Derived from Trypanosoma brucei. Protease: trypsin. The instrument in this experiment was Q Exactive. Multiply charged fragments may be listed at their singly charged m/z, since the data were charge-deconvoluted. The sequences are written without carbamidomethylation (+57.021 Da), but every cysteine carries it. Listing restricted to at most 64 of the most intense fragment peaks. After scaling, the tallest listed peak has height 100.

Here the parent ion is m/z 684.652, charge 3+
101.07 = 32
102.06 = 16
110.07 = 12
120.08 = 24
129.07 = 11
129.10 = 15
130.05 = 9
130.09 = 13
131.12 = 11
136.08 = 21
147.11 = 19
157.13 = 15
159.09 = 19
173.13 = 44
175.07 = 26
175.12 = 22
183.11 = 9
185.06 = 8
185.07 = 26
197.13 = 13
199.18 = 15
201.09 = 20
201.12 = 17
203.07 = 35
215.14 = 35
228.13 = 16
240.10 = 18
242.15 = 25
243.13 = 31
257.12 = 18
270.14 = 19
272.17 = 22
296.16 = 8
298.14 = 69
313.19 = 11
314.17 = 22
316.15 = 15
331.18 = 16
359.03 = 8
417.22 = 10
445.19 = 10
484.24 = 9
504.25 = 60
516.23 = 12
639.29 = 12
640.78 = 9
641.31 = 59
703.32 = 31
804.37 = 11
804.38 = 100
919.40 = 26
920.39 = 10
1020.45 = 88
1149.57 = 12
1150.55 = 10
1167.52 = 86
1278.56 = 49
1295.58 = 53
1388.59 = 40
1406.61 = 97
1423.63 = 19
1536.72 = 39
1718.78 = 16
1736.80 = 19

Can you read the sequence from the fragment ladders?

With m/z 684.652 and charge 3+, the precursor has a neutral mass of 2050.934 Da.

y series, read from the C-terminus, starting from water plus a proton (19.018):
y1 175.12: +156.10 = R
y3 417.22: +242.10 = a gap consistent with N + Q
y4 504.25: +87.03 = S
y5 641.31: +137.06 = H
y6 804.37: +163.06 = Y
y7 919.40: +115.03 = D
y8 1020.45: +101.05 = T
y9 1167.52: +147.07 = F
y10 1295.58: +128.06 = Q
y11 1423.63: +128.05 = Q
y12 1536.72: +113.09 = L/I
y14 1736.80: +200.08 = a gap consistent with A + E
What remains between the final y ion and the whole peptide (MH+)? 315.14 = a gap consistent with E + W

b series, N-terminal end first, starting from the mass of a proton (1.007):
b2 203.07: +202.06 = a gap consistent with A + M, or D + S
b3 316.15: +113.08 = L/I
b4 445.19: +129.04 = E
b5 516.23: +71.04 = A

The steps fix <gap 202.06>LEALQQFTDYHS<gap 242.10>R, where a mass stands for residues that they leave open. Leu and Ile weigh the same, so both are written L.

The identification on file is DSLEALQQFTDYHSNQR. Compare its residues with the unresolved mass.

Gap 202.06 -> DS (202.059)
Gap 242.10 -> NQ (242.102)
Calculated mass 2050.934 Da; observed 2050.934 Da.

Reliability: very strong, 99%
Peak labels: 175.12 is y1 +R, 417.22 is y3 +NQ, 504.25 is y4 +S, 641.31 is y5 +H, 804.37 is y6 +Y, 919.40 is y7 +D, 1020.45 is y8 +T, 1167.52 is y9 +F, 1295.58 is y10 +Q, 1423.63 is y11 +Q, 1536.72 is y12 +L, 804.38 is y13^2 +A, 1736.80 is y14 +E, 203.07 is b2 +DS, 316.15 is b3 +L, 445.19 is b4 +E, 516.23 is b5 +A, 1278.56 is y10-NH3, 639.29 is y10-H2O^2, 1406.61 is y11-NH3, 703.32 is y11-H2O^2, 1718.78 is y14-H2O, 185.06 is b2-H2O, 298.14 is b3-H2O, 175.07 is a2, 173.13 is internal SL-CO, 183.11 is internal SL-H2O, 201.09 is internal EA, 201.12 is internal SL, 215.14 is internal LE-CO, 242.15 is internal LQ, 243.13 is internal LE, 257.12 is internal QQ, 296.16 is internal LEA-H2O, 313.19 is internal ALQ, 314.17 is internal LEA, 101.07 is imm Q, 102.06 is imm E, 110.07 is imm H, 120.08 is imm F, 136.08 is imm Y